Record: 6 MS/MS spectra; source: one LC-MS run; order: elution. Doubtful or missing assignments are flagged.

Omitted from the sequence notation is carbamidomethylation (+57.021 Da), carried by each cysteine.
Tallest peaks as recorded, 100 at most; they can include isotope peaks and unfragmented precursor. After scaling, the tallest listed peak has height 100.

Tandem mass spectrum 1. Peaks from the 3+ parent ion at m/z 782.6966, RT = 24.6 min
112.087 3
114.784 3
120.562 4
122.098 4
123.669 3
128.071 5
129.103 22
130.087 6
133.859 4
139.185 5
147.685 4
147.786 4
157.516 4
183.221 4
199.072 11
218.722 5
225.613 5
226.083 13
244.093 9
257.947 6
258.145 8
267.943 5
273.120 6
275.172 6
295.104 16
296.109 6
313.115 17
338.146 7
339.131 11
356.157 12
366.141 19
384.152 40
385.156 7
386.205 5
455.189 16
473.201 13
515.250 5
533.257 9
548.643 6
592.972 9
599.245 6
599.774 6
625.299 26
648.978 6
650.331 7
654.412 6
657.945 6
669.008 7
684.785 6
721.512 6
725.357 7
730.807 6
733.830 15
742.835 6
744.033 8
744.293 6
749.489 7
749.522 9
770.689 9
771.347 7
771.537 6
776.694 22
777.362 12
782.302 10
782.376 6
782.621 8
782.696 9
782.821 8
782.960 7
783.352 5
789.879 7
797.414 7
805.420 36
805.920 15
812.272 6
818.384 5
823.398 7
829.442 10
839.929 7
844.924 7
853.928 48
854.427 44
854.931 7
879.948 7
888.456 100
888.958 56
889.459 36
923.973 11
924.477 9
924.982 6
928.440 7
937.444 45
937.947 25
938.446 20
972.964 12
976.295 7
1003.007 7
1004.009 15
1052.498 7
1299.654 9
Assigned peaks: 275.172 [y2], 533.257 [y4], 829.442 [y7], 1299.654 [y12], 650.331 [y12^2], 805.420 [y15^2], 937.444 [y17^2], 972.964 [y18^2], 244.093 [b2], 473.201 [b5], 129.103 [y1-H2O], 130.087 [y1-NH3], 258.145 [y2-NH3], 386.205 [y3-H2O], 515.250 [y4-H2O], 839.929 [y16-H3PO4^2], 888.456 [y17-H3PO4^2], 928.440 [y17-H2O^2], 923.973 [y18-H3PO4^2], 1003.007 [y20-H3PO4^2], 226.083 [b2-H2O], 313.115 [b3-H2O], 384.152 [b4-H2O], 455.189 [b5-H2O], 776.694 [precursor-H2O^3], 782.696 [precursor^3], 273.120 [int. NSA], 112.087 [R-NH3 immonium], 385.156 [b4-H2O isotope], 805.920 [y15^2 isotope], 888.958 [y17-H3PO4^2 isotope], 889.459 [y17-H3PO4^2 2nd isotope], 924.477 [y18-H3PO4^2 isotope], 924.982 [y18-H3PO4^2 2nd isotope], 937.947 [y17^2 isotope], 938.446 [y17^2 2nd isotope]
Potential peptides:
  ENSAAPS[+79.9663]PGRPQSASPAKEEQK	good
Elemental formula: C93H153N30O39P
Monoisotopic mass: 2345.0649 Da

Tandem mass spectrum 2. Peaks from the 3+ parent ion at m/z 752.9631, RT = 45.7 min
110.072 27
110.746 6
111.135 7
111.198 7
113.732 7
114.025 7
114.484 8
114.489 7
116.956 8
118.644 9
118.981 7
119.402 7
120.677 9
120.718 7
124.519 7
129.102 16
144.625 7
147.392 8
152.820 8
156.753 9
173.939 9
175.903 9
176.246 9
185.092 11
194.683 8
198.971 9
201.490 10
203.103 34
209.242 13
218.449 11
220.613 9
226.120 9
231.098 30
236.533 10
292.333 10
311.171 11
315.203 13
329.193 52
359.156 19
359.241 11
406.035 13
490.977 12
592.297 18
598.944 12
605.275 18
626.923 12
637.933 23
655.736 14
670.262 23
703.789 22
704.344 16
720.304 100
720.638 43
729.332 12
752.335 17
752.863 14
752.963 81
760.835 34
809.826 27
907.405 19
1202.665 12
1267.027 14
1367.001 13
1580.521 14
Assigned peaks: 329.193 [y3], 809.826 [y14^2], 231.098 [b2], 359.156 [b3], 592.297 [y6-H3PO4], 760.835 [y14-H3PO4^2], 203.103 [a2], 720.304 [precursor-H3PO4^3], 752.963 [precursor^3], 110.072 [H immonium], 720.638 [precursor-H3PO4^3 isotope]
Potential peptides:
  TEQLS[+79.9663]PSHYNDQSHGS[+79.9663]PGR	good
Elemental formula: C86H131N29O39P2
Monoisotopic mass: 2255.8634 Da

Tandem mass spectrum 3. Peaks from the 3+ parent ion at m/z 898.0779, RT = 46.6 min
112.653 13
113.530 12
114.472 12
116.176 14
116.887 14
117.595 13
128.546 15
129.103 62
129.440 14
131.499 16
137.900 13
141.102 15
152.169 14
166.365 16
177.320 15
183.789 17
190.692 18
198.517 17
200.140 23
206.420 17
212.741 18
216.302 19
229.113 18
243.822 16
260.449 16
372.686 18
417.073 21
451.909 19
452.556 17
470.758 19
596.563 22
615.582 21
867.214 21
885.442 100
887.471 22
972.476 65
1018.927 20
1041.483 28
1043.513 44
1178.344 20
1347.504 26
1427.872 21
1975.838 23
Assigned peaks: 885.442 [y8], 972.476 [y9], 1043.513 [y10], 200.140 [b2], 1041.483 [b10]
Potential peptides:
  AKPAAQSEEETATS[+79.9663]PAASPTPQSAER	tentative
  AKPAAQSEEETAT[+79.9663]SPAASPTPQSAER	speculative
Positional isomers that this scan does not fully resolve.

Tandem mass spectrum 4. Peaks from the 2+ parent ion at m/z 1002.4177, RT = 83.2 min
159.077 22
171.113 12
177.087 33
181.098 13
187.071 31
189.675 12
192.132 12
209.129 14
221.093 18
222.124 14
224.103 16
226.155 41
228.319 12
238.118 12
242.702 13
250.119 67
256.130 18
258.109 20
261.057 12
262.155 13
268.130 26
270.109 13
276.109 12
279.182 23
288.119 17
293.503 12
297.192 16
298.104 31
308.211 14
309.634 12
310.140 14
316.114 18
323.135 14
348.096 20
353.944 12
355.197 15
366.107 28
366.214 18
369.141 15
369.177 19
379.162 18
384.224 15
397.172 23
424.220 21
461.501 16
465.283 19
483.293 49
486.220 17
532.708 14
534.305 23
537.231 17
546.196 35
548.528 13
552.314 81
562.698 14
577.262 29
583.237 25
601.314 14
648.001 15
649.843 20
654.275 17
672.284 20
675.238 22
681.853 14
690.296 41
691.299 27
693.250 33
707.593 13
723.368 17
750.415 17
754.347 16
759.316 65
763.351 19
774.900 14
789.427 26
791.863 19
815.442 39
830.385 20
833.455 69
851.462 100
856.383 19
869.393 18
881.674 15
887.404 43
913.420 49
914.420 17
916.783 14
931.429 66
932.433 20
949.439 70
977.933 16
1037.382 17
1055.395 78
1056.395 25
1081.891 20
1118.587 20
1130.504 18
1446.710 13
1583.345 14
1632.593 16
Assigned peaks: 177.087 [y2], 690.296 [y7], 1055.395 [y10], 226.155 [b2], 297.192 [b3], 384.224 [b4], 483.293 [b5], 949.439 [b9], 159.077 [y2-H2O], 288.119 [y3-H2O], 672.284 [y7-H2O], 759.316 [y8-H3PO4], 1037.382 [y10-H2O], 209.129 [b2-NH3], 279.182 [b3-H2O], 366.214 [b4-H2O], 465.283 [b5-H2O], 552.314 [b6-H3PO4], 750.415 [b8-H3PO4], 830.385 [b8-H2O], 851.462 [b9-H3PO4], 931.429 [b9-H2O], 1130.504 [b11-NH3], 238.118 [int. PAS-H2O], 256.130 [int. PAS], 258.109 [int. GEA], 298.104 [int. EGE-H2O], 316.114 [int. EGE], 348.096 [int. S[+79.9663]PT-H2O], 355.197 [int. PASV], 366.107 [int. S[+79.9663]PT], 693.250 [int. PTS[+79.9663]PTE], 691.299 [y7 isotope], 932.433 [b9-H2O isotope], 1056.395 [y10 isotope]
Potential peptides:
  KPASVS[+79.9663]PTTPTS[+79.9663]PTEGEAS	good
Elemental formula: C77H128N20O38P2
Monoisotopic mass: 2002.8174 Da

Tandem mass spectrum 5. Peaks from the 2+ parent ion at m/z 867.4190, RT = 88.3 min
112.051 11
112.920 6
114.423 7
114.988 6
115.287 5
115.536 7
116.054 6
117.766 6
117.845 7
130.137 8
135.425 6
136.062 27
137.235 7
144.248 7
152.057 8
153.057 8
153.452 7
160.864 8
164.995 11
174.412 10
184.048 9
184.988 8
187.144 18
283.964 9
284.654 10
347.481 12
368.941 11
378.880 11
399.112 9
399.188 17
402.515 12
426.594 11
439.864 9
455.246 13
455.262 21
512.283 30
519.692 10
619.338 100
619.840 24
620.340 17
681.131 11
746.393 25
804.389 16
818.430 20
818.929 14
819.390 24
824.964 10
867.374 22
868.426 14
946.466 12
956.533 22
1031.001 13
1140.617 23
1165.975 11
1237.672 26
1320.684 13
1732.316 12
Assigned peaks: 455.262 [y4], 512.283 [y5], 746.393 [y7], 956.533 [y9], 1140.617 [y11], 1237.672 [y12], 619.338 [y12^2], 399.188 [b4-H3PO4], 818.430 [precursor-H3PO4^2], 619.840 [y12^2 isotope], 620.340 [y12^2 2nd isotope], 818.929 [precursor-H3PO4^2 isotope]
Potential peptides:
  T[+79.9663]LSDPPSPLPHGPPNK	fair
  TLS[+79.9663]DPPSPLPHGPPNK	speculative
Positional isomers that this scan does not fully resolve.

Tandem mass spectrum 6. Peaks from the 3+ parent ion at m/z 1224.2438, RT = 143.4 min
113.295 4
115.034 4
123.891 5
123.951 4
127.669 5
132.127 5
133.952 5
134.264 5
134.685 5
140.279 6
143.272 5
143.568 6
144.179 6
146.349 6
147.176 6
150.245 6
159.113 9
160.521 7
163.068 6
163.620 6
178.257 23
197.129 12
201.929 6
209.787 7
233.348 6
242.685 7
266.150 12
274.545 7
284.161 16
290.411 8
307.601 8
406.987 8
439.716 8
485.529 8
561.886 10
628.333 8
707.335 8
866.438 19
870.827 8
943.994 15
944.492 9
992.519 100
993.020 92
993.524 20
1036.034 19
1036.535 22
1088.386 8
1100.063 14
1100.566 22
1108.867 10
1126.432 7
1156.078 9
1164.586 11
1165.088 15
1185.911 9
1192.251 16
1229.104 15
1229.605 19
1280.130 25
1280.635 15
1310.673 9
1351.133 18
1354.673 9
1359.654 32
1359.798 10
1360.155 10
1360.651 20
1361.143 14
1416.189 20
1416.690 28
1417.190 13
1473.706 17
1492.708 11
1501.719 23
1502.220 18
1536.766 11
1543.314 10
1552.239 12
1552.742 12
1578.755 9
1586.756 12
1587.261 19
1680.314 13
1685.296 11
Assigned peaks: 866.438 [y7], 1310.673 [y11], 1536.766 [y13], 943.994 [y16^2], 992.519 [y17^2], 1036.034 [y18^2], 1100.063 [y19^2], 1164.586 [y20^2], 1229.104 [y21^2], 1359.654 [y23^2], 1416.189 [y24^2], 1501.719 [y26^2], 1552.239 [y27^2], 1156.078 [y20-NH3^2], 1351.133 [y23-NH3^2], 1492.708 [y26-H2O^2], 1586.756 [y28-H3PO4^2], 197.129 [b2-H2O], 284.161 [b3-H2O], 628.333 [b7-H3PO4], 944.492 [y16^2 isotope], 993.020 [y17^2 isotope], 993.524 [y17^2 2nd isotope], 1036.535 [y18^2 isotope], 1100.566 [y19^2 isotope], 1165.088 [y20^2 isotope], 1229.605 [y21^2 isotope], 1360.155 [y23^2 isotope], 1360.651 [y23^2 2nd isotope], 1361.143 [y23^2 3rd isotope], 1416.690 [y24^2 isotope], 1417.190 [y24^2 2nd isotope], 1502.220 [y26^2 isotope], 1552.742 [y27^2 isotope], 1587.261 [y28-H3PO4^2 isotope]
Potential peptides:
  ITSVS[+79.9663]TGNLCTEEQSPPPRPEAYPIPTQTYTR	fair
  ITS[+79.9663]VSTGNLCTEEQSPPPRPEAYPIPTQTYTR	speculative
  IT[+79.9663]SVSTGNLCTEEQSPPPRPEAYPIPTQTYTR	speculative
  ITSVST[+79.9663]GNLCTEEQSPPPRPEAYPIPTQTYTR	speculative
Positional isomers that this scan does not fully resolve.

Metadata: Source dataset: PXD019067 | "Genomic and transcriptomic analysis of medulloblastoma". The sample was prepared from Mus musculus. Conditions of this sample: material: cerebellar neural progenitor cells (primary culture); extract: phosphopeptides. The protein sample was treated with trypsin for digestion. Instrument for these spectra: LTQ Orbitrap Elite.